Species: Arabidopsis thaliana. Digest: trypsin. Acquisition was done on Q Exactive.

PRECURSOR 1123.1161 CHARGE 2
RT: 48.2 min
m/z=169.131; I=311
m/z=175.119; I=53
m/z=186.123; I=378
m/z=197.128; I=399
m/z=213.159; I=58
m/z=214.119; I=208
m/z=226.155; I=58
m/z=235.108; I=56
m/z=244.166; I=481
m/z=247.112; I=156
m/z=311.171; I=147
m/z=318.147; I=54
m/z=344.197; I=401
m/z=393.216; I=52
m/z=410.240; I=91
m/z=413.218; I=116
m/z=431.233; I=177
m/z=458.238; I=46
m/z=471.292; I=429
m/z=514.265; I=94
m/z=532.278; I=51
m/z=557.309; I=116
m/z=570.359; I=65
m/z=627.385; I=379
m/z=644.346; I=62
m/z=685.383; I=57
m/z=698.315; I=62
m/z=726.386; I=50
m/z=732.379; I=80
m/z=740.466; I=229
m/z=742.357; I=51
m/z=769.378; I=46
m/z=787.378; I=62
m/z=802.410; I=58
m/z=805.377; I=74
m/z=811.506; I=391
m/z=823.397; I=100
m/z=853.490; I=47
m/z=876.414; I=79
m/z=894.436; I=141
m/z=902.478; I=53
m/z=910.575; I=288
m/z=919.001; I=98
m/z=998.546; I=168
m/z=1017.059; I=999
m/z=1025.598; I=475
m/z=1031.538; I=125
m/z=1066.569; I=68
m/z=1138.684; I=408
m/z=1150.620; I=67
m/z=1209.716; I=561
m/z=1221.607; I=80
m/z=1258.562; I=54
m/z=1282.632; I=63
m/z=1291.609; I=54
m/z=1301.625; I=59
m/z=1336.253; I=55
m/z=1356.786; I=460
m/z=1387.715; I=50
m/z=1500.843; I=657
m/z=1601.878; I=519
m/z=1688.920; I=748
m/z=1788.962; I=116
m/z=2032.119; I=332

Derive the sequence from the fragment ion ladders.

Since the precursor at m/z 1123.1161 has charge 2+, its neutral mass is 2244.218 Da.

y series, C-terminal residue first, counted from water plus a proton (19.018):
y2 244.166: +225.148 = a gap that may be K + P (this step gives no order)
y(n) 471.292: +227.126 = a gap that may be A + R, or L/I + N, or Q + V (this step gives no order)
y(n) 570.359: +99.067 = V
y(n) 627.385: +57.026 = G
y(n) 740.466: +113.081 = L/I
y(n) 811.506: +71.040 = A
y(n) 910.575: +99.069 = V
y(n) 1025.598: +115.023 = D
y(n) 1138.684: +113.086 = L/I
y(n) 1209.716: +71.032 = A
y(n) 1356.786: +147.070 = F
y(n) 1500.843: +144.057 = a gap that may be G + S (this step gives no order)
y(n) 1601.878: +101.035 = T
y(n) 1688.920: +87.042 = S
y(n) 2032.119: +343.199 = unidentified residues
Interval from the last y ion to the full peptide (MH+): 213.11 = a gap that may be G + R, or N + V (this step gives no order)

Reading from the N-terminal end, the b series starts at a proton (1.007):
b2 214.119: +213.112 = a gap that may be G + R, or N + V (this step gives no order)
b3 311.171: +97.052 = P
b4 410.240: +99.069 = V
b5 557.309: +147.069 = F
b6 644.346: +87.037 = S
b8 802.410: +158.064 = a gap that may be A + S, or G + T (this step gives no order)

The complement of y 1500.843 lies 57.02 from b 802.410: G
The complement of y 1356.786 lies 87.04 from b 802.410: S

Combined: [gap 213.112]PVFSTGSFALDVALGV[gap 227.126][gap 225.148]. These steps give only the mass of each gap. I and L are not distinguished.

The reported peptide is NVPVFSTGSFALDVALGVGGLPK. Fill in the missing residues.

NV weighs 213.111, for the gap of 213.112.
GGL weighs 227.127, for the gap of 227.126.
PK weighs 225.148, for the gap of 225.148.
The whole peptide comes to 2244.215 Da, against 2244.218 measured.

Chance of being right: 99%
Fragment ions: y2 at 244.166; y5 at 471.292; y6 at 570.359; y7 at 627.385; y8 at 740.466; y9 at 811.506; y10 at 910.575; y11 at 1025.598; y12 at 1138.684; y13 at 1209.716; y14 at 1356.786; y16 at 1500.843; y17 at 1601.878; y18 at 1688.920; y21 at 2032.119; b2 at 214.119; b3 at 311.171; b4 at 410.240; b5 at 557.309; b6 at 644.346; b8 at 802.410; y2-H2O at 226.155; b4-NH3 at 393.216; a2 at 186.123; internal VP at 197.128; internal FS at 235.108; internal PVF at 344.197; internal PVFST at 532.278